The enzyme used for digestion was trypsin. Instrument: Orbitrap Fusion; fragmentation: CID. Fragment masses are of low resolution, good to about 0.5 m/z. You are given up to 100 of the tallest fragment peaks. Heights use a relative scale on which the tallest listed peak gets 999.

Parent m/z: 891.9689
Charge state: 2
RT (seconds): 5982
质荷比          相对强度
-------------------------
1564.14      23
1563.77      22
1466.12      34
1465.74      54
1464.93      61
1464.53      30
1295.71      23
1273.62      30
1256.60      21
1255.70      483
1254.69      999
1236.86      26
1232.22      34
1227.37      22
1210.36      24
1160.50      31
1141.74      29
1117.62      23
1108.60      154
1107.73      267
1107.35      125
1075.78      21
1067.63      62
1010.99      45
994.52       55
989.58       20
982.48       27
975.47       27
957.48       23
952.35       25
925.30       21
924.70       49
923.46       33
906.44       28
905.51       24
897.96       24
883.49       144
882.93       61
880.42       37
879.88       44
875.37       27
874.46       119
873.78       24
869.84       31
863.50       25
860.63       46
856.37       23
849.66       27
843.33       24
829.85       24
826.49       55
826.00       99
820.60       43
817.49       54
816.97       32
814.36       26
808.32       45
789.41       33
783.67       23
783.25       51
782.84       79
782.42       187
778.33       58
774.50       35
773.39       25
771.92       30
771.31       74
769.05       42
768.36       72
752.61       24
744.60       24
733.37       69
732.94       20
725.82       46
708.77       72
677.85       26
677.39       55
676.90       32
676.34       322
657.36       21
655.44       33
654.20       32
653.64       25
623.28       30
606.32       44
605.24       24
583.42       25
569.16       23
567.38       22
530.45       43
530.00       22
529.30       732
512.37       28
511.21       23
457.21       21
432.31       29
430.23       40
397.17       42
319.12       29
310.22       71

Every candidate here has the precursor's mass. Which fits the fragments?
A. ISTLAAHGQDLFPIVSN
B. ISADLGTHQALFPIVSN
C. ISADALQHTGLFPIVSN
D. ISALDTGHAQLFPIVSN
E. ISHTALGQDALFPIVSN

The answer is E. Series b and y, matched ions: 14 for A, 15 for B, 13 for C, 13 for D and 20 for E.

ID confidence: 99%
Marked peaks: [(319.12, "y3"), (432.31, "y4"), (529.30, "y5"), (676.34, "y6"), (789.41, "y7"), (860.63, "y8"), (975.47, "y9"), (1273.62, "y12"), (623.28, "b6"), (808.32, "b8"), (923.46, "b9"), (994.52, "b10"), (1107.73, "b11"), (1254.69, "b12"), (1464.93, "b14"), (1563.77, "b15"), (782.42, "b15^2+"), (826.00, "b16^2+"), (512.37, "y5-NH3"), (957.48, "y9-H2O"), (905.51, "b9-H2O"), (906.44, "b9-NH3"), (310.22, "a3"), (1108.60, "b11 isotope"), (1255.70, "b12 isotope"), (1465.74, "b14 isotope")]